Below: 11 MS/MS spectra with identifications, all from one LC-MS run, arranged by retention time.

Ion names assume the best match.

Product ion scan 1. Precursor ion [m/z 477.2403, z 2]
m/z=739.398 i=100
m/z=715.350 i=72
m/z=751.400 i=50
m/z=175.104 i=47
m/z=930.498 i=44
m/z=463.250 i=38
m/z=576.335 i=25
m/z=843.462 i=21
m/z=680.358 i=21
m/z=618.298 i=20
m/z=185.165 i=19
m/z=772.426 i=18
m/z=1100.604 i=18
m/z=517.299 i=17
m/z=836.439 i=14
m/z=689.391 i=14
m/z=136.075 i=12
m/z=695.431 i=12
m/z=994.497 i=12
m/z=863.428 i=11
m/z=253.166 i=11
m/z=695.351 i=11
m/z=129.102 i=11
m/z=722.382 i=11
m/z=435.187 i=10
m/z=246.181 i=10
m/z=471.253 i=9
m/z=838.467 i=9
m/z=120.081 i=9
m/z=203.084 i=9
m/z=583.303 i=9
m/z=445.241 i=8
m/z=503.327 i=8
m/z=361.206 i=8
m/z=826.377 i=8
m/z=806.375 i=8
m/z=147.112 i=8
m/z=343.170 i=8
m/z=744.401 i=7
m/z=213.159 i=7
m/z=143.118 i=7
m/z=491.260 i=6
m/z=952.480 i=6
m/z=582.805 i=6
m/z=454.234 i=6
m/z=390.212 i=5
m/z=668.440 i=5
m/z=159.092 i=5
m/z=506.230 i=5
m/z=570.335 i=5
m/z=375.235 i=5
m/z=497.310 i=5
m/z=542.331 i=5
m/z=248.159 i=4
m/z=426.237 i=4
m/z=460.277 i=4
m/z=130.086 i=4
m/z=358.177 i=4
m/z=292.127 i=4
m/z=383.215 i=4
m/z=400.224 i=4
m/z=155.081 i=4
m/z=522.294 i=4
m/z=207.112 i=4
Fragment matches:
751.400 y7
680.358 y6
517.299 y5
136.075 imm Y
129.102 y1-H2O
246.181 y2
203.084 b2
361.206 y3
147.112 y1
460.277 y4
130.086 y1-NH3
Proposed peptide: AMAYGVDVK
Certainty: almost certain
Could also be: none
Cleavages seen: 7 of 8
Species: Chlamydomonas reinhardtii
Likely also present: IVYLGGTTK, charge 2, m/z 476.28; its peaks: b2 213.159, y2 248.159, y5 463.250, y6 576.335, y7 739.398, y8 838.467

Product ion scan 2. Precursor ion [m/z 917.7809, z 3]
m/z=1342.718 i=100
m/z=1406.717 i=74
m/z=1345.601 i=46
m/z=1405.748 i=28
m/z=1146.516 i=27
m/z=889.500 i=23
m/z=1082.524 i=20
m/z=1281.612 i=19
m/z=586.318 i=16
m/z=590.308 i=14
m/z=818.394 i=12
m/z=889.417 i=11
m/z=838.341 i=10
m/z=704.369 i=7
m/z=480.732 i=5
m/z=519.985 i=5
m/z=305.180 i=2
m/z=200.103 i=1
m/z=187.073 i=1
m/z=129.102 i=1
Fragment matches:
1342.718 y14-CH4SO
1406.717 y14
1345.601 b13
1146.516 b11
889.500 y9
1082.524 b11-CH4SO
1281.612 b13-CH4SO
590.308 y6
818.394 b7
889.417 b8
480.732 b9²⁺
305.180 y3
200.103 internal-QA
129.102 y1-H2O
Proposed peptide: LRGESM(ox)QAAADAQPSSM(ox)VSVIGLDSAK
Certainty: highly likely
Could also be: none
Cleavages seen: 8 of 26
Species: Chlamydomonas reinhardtii

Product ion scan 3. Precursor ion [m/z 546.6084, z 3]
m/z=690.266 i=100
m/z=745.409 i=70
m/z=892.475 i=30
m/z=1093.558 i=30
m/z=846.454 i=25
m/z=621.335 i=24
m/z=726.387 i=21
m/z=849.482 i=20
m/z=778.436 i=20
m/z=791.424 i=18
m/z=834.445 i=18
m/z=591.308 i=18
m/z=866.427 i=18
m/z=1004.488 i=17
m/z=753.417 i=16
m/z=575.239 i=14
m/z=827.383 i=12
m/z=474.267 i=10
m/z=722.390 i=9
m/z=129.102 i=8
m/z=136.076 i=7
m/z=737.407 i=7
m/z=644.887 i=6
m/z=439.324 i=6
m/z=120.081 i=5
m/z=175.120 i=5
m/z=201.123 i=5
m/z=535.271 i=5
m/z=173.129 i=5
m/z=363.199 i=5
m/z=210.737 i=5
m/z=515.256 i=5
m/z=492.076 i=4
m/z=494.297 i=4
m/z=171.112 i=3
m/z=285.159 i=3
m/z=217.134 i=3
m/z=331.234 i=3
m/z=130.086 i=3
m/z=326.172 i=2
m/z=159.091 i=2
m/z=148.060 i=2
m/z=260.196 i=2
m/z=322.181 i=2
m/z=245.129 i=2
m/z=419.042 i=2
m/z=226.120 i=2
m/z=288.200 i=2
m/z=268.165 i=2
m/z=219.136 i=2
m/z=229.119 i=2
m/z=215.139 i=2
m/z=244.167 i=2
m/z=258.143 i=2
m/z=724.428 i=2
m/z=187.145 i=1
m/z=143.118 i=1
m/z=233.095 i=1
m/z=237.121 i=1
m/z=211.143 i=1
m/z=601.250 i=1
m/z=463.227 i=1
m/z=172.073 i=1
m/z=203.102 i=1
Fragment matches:
690.266 b6
849.482 y8
778.436 y7
575.239 b5
129.102 y1-H2O
136.076 imm Y
494.297 y4
331.234 y3
130.086 y1-NH3
260.196 y2
Proposed peptide: DRSTDDVAGNLYAIK
Certainty: almost certain
Could also be: none
Cleavages seen: 7 of 14
Species: Chlamydomonas reinhardtii

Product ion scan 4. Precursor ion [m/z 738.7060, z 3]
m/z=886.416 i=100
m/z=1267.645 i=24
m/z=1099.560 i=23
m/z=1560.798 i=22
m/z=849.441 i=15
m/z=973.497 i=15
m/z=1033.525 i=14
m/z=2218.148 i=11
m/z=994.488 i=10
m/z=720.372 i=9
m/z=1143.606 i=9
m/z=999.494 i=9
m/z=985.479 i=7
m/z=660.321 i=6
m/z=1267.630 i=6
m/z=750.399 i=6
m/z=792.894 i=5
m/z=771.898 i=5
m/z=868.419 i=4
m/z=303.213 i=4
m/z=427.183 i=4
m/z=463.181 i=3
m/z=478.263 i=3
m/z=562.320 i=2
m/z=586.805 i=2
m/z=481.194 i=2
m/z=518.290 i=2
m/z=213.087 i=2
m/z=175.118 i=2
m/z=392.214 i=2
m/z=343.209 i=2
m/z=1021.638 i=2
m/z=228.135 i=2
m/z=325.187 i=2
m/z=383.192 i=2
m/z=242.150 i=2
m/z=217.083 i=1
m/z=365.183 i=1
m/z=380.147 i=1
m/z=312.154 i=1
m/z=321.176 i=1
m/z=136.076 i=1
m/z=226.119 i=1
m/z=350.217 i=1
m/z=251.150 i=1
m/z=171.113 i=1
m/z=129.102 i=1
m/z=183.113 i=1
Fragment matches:
1099.560 y11
1560.798 y15
985.479 y19-NH3²⁺
750.399 y8
771.898 y15-H2O²⁺
427.183 internal-PDVD
562.320 y6
392.214 y4
228.135 b2
325.187 b3
242.150 internal-GLA
312.154 internal-PDV
321.176 y3
136.076 imm Y
129.102 y1-H2O
Proposed peptide: INPDVDPQVHSYVSTGLASSK
Certainty: highly likely
Could also be: none
Cleavages seen: 8 of 20
Species: Chlamydomonas reinhardtii

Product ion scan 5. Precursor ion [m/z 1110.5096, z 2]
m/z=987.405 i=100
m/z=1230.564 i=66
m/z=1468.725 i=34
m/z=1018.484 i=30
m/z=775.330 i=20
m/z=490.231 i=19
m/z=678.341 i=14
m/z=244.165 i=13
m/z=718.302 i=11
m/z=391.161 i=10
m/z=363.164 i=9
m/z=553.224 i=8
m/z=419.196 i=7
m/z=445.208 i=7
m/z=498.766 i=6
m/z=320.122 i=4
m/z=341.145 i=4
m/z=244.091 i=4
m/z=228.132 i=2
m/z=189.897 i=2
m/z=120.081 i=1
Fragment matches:
1230.564 y12
1018.484 y10
490.231 b5
678.341 y6
244.165 y2
391.161 b4
363.164 a4
553.224 internal-PDGPAD
320.122 internal-DGF
341.145 internal-DGPA
244.091 b3
228.132 internal-VQ
120.081 imm F
Proposed peptide: ADGFVVQTGDPDGPADGYVDPK
Certainty: highly likely
Could also be: none
Cleavages seen: 7 of 21
Species: Chlamydomonas reinhardtii

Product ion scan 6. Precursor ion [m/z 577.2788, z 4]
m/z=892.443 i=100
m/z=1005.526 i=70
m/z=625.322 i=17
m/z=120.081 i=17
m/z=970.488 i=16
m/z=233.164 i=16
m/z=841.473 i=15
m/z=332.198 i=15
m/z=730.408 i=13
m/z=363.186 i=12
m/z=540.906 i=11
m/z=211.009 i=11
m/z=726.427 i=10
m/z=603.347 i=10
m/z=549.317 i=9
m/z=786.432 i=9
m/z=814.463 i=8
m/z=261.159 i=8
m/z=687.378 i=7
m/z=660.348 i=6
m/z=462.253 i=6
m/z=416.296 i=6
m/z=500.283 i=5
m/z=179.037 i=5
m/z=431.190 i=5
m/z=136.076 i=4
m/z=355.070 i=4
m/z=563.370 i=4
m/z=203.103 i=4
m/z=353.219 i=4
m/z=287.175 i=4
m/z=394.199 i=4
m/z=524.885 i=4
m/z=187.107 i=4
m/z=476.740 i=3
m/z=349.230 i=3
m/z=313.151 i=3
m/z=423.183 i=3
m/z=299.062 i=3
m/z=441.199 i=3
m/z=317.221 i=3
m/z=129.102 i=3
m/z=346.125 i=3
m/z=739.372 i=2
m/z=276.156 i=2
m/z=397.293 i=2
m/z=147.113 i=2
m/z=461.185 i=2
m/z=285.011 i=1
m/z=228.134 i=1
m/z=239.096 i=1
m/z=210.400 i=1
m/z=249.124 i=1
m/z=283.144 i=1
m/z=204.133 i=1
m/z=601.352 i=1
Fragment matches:
120.081 imm F
970.488 y7
841.473 y6
726.427 y5
416.296 y3
136.076 imm Y
563.370 y4
203.103 a2
476.740 y7-H2O²⁺
346.125 b3
Proposed peptide: TEDVTNTKGNEFEDYFLKR
Certainty: highly likely
Could also be: none
Cleavages seen: 6 of 18
Species: Chlamydomonas reinhardtii

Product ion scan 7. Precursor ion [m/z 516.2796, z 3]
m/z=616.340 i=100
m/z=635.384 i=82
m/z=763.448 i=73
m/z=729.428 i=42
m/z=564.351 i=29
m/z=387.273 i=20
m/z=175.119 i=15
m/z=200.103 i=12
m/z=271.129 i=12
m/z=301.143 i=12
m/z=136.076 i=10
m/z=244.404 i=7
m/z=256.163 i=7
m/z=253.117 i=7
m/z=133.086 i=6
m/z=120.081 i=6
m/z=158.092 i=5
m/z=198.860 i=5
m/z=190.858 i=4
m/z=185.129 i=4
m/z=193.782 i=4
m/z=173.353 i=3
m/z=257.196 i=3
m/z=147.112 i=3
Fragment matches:
616.340 y5
729.428 y6
387.273 y3
175.119 y1
200.103 b2
136.076 imm Y
256.163 internal-IAA
158.092 y1-NH3
185.129 internal-IA
Proposed peptide: AQIAAYEAINDLVR
Certainty: highly likely
Could also be: none
Cleavages seen: 5 of 13
Species: Chlamydomonas reinhardtii

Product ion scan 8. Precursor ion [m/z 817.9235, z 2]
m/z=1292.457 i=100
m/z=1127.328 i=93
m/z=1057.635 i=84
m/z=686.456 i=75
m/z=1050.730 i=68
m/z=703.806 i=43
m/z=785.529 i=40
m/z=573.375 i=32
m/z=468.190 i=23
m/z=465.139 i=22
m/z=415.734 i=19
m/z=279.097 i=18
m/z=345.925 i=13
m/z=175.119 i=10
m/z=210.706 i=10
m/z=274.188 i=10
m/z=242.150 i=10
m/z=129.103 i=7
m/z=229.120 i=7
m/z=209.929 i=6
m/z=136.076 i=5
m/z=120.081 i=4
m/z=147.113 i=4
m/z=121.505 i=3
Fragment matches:
1057.635 y10
686.456 y6
785.529 y7
573.375 y5
279.097 b2
175.119 y1
274.188 y2
136.076 imm Y
Proposed peptide: YDSPDGNTVLSVLVR
Certainty: almost certain
Could also be: none
Cleavages seen: 7 of 14
Species: Chlamydomonas reinhardtii

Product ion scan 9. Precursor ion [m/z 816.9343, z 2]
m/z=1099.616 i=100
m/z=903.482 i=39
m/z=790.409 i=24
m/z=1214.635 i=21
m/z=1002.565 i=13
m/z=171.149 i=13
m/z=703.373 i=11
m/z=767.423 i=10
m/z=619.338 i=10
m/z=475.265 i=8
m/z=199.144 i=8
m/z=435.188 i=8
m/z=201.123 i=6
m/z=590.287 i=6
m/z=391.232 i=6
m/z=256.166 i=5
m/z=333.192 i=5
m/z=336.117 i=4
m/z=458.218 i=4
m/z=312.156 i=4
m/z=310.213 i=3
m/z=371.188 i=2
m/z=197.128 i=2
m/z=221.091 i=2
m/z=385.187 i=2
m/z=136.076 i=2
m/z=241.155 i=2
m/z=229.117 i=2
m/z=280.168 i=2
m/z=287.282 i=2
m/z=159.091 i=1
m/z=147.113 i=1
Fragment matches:
1099.616 y10
903.482 y8
790.409 y7
1214.635 y11
1002.565 y9
171.149 a2
703.373 y6
475.265 y4
199.144 b2
435.188 internal-VGYD
201.123 internal-LS
590.287 y5
256.166 b3
333.192 y2
336.117 internal-GYD
312.156 internal-DPV
310.213 internal-PVL
197.128 internal-PV
221.091 internal-GY
136.076 imm Y
229.117 internal-LD
159.091 imm W
147.113 y1
Proposed peptide: VVGYDPVLSLDAAWK
Certainty: almost certain
Could also be: none
Cleavages seen: 12 of 14

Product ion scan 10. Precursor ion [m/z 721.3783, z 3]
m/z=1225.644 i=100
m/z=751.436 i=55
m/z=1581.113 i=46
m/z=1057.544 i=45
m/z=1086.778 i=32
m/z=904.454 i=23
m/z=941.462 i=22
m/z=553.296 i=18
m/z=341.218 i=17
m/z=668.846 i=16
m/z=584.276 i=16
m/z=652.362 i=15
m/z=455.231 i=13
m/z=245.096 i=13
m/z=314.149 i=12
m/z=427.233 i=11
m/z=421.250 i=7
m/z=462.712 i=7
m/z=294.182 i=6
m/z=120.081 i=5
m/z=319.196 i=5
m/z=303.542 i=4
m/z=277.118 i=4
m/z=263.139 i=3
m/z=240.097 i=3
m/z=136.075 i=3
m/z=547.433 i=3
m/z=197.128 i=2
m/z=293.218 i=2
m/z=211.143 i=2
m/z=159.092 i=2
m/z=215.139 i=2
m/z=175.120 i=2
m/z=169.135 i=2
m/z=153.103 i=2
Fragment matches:
751.436 y7
941.462 b8
553.296 y5
584.276 internal-PM(ox)PIE
652.362 y6
455.231 b4
427.233 a4
120.081 imm F
319.196 y3
136.075 imm Y
Proposed peptide: (pyro)-QFVPM(ox)PIEQQTIVVYAATK
Certainty: highly likely
Could also be: none
Cleavages seen: 6 of 18
Species: Chlamydomonas reinhardtii

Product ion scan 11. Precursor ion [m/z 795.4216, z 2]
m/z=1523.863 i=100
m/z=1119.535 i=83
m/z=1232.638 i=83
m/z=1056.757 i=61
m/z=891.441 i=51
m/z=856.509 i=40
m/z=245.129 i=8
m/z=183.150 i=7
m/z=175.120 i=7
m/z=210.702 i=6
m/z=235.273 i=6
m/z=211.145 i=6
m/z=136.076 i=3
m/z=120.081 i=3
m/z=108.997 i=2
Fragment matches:
1232.638 y11
891.441 y8
245.129 b2
183.150 internal-PI-CO
175.120 y1
211.145 internal-PI
120.081 imm F
Proposed peptide: FPILLDAVASEMQR
Certainty: highly likely
Could also be: none
Cleavages seen: 4 of 13
Species: Chlamydomonas reinhardtii

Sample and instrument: The material is from Chlamydomonas reinhardtii. The study examines how UV-B exposure changes the proteome of the green alga Chlamydomonas reinhardtii, with attention to photoprotection and light-harvesting complex proteins. Cells were exposed to UV-B or kept under a UV-B-blocking filter, both under dim white light, for 16 h, in three biological replicates each. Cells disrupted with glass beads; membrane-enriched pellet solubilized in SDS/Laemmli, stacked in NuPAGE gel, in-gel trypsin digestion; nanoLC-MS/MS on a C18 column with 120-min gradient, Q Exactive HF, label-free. Conditions of this sample: material: cells, membrane-enriched pellet; treatment: UV-B; time: 16 h; medium: High Salt Medium. Digestion: trypsin. Acquired on Q Exactive HF.